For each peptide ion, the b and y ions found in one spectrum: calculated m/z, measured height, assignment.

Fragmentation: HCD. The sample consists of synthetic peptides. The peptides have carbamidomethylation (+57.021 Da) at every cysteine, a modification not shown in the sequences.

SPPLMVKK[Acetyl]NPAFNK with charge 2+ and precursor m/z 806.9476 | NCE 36
[147.113 450] y1
[185.092 959] b2
[261.156 599] y2
[282.145 999] b3
[395.229 649] b4
[408.224 519] y3
[526.269 509] b5
[576.314 999] y5
[625.338 140] b6
[690.357 509] y6
[714.905 210] y12²⁺
[763.432 210] y13²⁺
[860.462 220] y7
[988.557 490] y8
[1037.581 200] b9
[1087.626 240] y9
[1218.666 410] y10
[1428.803 589] y12

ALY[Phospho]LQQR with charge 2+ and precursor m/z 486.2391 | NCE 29
[175.119 80] y1
[185.128 180] b2
[303.178 110] y2
[428.158 220] b3
[431.236 190] y3
[450.721 280] y6²⁺
[541.242 30] b4
[544.320 380] y4
[787.350 999] y5
[900.434 50] y6

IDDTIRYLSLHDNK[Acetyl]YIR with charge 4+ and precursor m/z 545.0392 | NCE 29
[175.119 60] y1
[229.118 40] b2
[288.203 90] y2
[451.266 10] y3
[494.254 120] y7²⁺
[550.796 20] y8²⁺
[578.321 20] y13³⁺
[594.312 20] y9²⁺
[612.004 90] y14³⁺
[621.372 20] y4
[650.346 300] y15³⁺
[688.688 999] y16³⁺
[732.386 20] y11²⁺
[735.415 50] y5
[850.442 110] y6
[987.501 30] y7
[1077.557 60] b9

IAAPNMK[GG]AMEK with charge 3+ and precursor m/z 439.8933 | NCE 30
[147.113 310] y1
[185.128 230] b2
[256.166 20] b3
[276.155 80] y2
[407.196 60] y3
[467.261 40] b5
[478.233 210] y4
[531.757 999] y8²⁺
[567.276 110] y9²⁺
[720.371 170] y5
[851.411 130] y6
[965.454 160] y7
[1062.507 110] y8

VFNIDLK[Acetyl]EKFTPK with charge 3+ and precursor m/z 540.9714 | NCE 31
[147.113 50] y1
[244.166 529] y2
[247.144 230] b2
[345.213 140] y3
[361.187 80] b3
[375.213 20] y6²⁺
[460.266 70] y7²⁺
[474.271 40] b4
[492.282 60] y4
[516.808 230] y8²⁺
[565.316 60] b9²⁺
[574.322 460] y9²⁺
[620.377 100] y5
[630.864 410] y10²⁺
[687.885 999] y11²⁺
[749.419 170] y6
[761.419 609] y12²⁺
[919.525 210] y7
[1032.609 150] y8
[1129.625 50] b9
[1147.636 400] y9
[1260.720 40] y10

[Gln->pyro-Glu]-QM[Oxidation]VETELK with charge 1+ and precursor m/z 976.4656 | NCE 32
[147.113 390] y1
[260.197 799] y2
[358.143 709] b3
[389.239 669] y3
[487.186 889] b4
[490.287 999] y4
[588.233 599] b5
[619.330 290] y5
[717.276 300] b6

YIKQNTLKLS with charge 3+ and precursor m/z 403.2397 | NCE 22
[106.050 90] y1
[219.134 60] y2
[277.155 120] b2
[281.184 30] y5²⁺
[324.179 20] b5²⁺
[338.205 10] y6²⁺
[347.229 110] y3
[374.703 60] b6²⁺
[405.250 30] b3
[460.313 250] y4
[466.282 999] y8²⁺
[495.293 20] b8²⁺
[522.824 719] y9²⁺
[533.308 40] b4
[551.835 60] b9²⁺
[561.361 80] y5
[647.351 50] b5
[675.404 30] y6
[748.399 20] b6
[803.462 60] y7
[861.483 20] b7

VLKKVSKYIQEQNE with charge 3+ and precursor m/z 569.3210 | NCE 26
[148.060 639] y1
[213.160 170] b2
[262.103 460] y2
[390.162 60] y3
[469.350 60] b4
[473.808 110] b8²⁺
[530.350 370] b9²⁺
[568.418 100] b5
[594.379 480] b10²⁺
[655.450 50] b6
[658.900 500] b11²⁺
[722.930 989] b12²⁺
[747.402 210] y12²⁺
[779.951 999] b13²⁺
[1059.693 50] b9

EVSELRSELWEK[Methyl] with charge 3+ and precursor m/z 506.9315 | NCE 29
[161.128 30] y1
[229.118 20] b2
[290.171 30] y2
[295.171 20] y4²⁺
[476.250 80] y3
[481.259 110] y7²⁺
[537.801 450] y8²⁺
[589.334 130] y4
[602.322 200] y9²⁺
[645.838 999] y10²⁺
[695.372 40] y11²⁺
[805.409 30] y6

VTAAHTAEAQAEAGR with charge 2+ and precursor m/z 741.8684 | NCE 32
[175.119 20] y1
[201.123 60] b2
[232.140 40] y2
[272.160 100] b3
[303.178 140] y3
[343.198 90] b4
[432.220 50] y4
[480.257 250] b5
[503.257 90] y5
[570.773 579] y11²⁺
[581.304 190] b6
[606.292 150] y12²⁺
[631.316 110] y6
[641.810 240] y13²⁺
[652.341 50] b7
[692.334 160] y14²⁺
[702.353 250] y7
[781.384 90] b8
[831.396 280] y8
[852.421 50] b9
[902.433 649] y9
[1003.480 999] y10
[1140.539 390] y11
[1180.559 40] b12
[1211.576 80] y12
[1251.596 30] b13
[1282.613 80] y13
[1383.661 30] y14

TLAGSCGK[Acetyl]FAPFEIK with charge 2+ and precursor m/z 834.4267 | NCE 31
[147.113 180] y1
[215.139 529] b2
[260.197 190] y2
[286.176 90] b3
[343.198 20] b4
[389.239 80] y3
[536.308 40] y4
[619.816 30] y10²⁺
[633.361 999] y5
[704.398 350] y6
[851.466 450] y7
[1021.572 150] y8
[1078.593 340] y9
[1238.624 190] y10
[1325.656 120] y11
[1382.677 240] y12
[1453.714 220] y13

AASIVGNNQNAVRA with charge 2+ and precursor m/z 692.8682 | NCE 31
[143.081 57] b2
[230.114 226] b3
[246.156 132] y2
[343.198 170] b4
[345.224 75] y3
[416.262 57] y4
[442.266 38] b5
[521.773 57] y10²⁺
[530.305 57] y5
[658.363 38] y6
[772.406 94] y7
[855.432 38] b9
[886.449 113] y8
[943.470 999] y9
[1042.539 490] y10